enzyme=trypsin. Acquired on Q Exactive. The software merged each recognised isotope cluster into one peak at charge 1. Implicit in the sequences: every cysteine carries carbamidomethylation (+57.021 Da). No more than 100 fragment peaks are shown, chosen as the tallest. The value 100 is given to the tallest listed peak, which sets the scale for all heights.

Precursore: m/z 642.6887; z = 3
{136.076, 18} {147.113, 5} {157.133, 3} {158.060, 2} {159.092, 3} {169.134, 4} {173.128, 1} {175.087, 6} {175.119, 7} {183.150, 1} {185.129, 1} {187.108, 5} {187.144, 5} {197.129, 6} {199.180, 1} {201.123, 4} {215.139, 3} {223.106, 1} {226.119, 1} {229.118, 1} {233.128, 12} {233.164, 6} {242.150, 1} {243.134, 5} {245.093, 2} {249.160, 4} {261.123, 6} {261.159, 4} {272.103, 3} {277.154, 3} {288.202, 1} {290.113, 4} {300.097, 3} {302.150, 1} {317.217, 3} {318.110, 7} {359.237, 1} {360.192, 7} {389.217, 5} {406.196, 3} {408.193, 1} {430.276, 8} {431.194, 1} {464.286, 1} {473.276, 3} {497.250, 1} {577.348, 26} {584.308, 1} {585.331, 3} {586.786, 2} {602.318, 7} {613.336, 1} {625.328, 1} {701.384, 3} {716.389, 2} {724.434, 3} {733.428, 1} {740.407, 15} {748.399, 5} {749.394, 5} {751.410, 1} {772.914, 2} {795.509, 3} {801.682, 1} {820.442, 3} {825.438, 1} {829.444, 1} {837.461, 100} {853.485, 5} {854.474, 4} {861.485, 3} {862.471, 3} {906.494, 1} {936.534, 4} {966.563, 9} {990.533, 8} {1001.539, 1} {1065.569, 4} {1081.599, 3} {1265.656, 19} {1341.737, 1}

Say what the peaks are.
y1 = 175.12, y2 = 288.20, y3 = 359.24, y4 = 430.28, y5 = 577.35, y6 = 740.41, y7 = 837.46, y8 = 936.53, y9 = 1065.57, b2 = 261.16, b3 = 389.22, b5 = 585.33, b6 = 748.40, b7 = 861.49, b8 = 990.53, y7-NH3 = 820.44, a2 = 233.16, internal AL-CO = 157.13, internal PV-CO = 169.13, internal AL = 185.13, internal PV = 197.13, internal EV-CO = 201.12, internal LE-CO = 215.14, internal QP = 226.12, internal EV = 229.12, internal PY-CO = 233.13, internal LQ = 242.15, internal LE = 243.13, internal YL-CO = 249.16, internal PY = 261.12, internal YL = 277.15, internal PVY = 360.19, internal YLE = 406.20, internal PYF = 408.19, internal PVYL = 473.28, internal PVYLE = 602.32, internal PVYLEV = 701.38, imm(Y) = 136.08

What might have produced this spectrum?
FLQPVYLEVPYFAALR
Assignment confidence: almost certain, 99%